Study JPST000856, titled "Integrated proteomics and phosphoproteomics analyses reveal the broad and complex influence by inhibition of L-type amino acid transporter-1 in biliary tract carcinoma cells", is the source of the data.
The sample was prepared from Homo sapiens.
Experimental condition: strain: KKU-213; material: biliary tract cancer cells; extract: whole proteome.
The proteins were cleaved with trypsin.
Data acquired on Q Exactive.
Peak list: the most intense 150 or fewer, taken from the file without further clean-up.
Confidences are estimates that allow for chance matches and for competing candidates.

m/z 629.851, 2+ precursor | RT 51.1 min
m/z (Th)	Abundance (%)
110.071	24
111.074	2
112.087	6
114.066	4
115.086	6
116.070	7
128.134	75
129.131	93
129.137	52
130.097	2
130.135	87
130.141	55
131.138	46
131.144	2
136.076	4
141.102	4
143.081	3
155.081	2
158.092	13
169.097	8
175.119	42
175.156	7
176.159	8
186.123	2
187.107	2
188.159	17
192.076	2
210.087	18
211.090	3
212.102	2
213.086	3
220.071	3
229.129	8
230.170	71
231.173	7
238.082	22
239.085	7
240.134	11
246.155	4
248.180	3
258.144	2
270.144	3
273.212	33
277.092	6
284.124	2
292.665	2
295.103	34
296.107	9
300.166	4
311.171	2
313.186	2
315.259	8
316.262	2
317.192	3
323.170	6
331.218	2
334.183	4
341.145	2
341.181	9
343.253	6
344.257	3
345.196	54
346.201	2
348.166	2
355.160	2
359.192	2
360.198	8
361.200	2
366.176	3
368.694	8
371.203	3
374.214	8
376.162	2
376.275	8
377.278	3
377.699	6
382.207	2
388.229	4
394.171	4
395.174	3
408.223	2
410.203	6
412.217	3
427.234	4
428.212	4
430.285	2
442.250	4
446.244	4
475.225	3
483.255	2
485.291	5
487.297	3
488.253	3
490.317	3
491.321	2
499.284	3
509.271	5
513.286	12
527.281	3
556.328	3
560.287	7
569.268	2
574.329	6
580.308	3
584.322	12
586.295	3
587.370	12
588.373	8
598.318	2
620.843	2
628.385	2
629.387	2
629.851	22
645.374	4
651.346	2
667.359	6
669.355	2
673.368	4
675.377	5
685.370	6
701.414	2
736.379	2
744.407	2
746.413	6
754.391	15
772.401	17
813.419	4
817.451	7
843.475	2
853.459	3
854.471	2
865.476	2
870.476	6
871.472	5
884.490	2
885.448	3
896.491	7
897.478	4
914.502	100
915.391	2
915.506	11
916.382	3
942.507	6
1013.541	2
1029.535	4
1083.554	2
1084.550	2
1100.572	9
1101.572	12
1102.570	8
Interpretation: (+229.16)-DPAATSVAAAR [almost certain, 99%]
Mods: a TMT 6/10/11-plex tag on the N-terminus
Monoisotopic mass: 1257.6880 Da
Protein's organism: Homo sapiens
Fragment matches:
y(1): 175.119
y(2): 246.155
y(3): 317.192
y(4): 388.229
y(5): 487.297
y(6): 574.329
y(7): 675.377
y(8): 746.413
y(9): 817.451
y(10): 914.502
b(1): 345.196
b(2): 442.250
b(3): 513.286
b(4): 584.322
b(5): 685.370
b(6): 772.401
b(8): 942.507
b(9): 1013.541
y(1)-NH3: 158.092
y(2)-NH3: 229.129
y(3)-NH3: 300.166
y(4)-NH3: 371.203
y(10)-H2O: 896.491
y(10)-NH3: 897.478
b(5)-H2O: 667.359
b(6)-H2O: 754.391
b(7)-H2O: 853.459
a(3): 485.291
a(4): 556.328
a(6): 744.407
p-H2O++: 620.843
p++: 629.851
internal-AA-CO: 115.086
internal-PA-CO: 141.102
internal-AA: 143.081
internal-PA: 169.097
internal-SV: 187.107
internal-PAA: 240.134
internal-SVA: 258.144
internal-VAAA: 313.186
internal-PAAT: 341.181
internal-ATSV: 359.192
internal-PAATS: 428.212
internal-PAATSV: 527.281
imm R-NH3: 112.087
intact tag: 230.170
reporter ion: 128.134
reporter ion: 129.131
reporter ion: 129.137
reporter ion: 130.135
reporter ion: 130.141
reporter ion: 131.138
reporter ion: 131.144
intact tag isotope: 231.173
b(1) isotope: 346.201
y(10) isotope: 915.506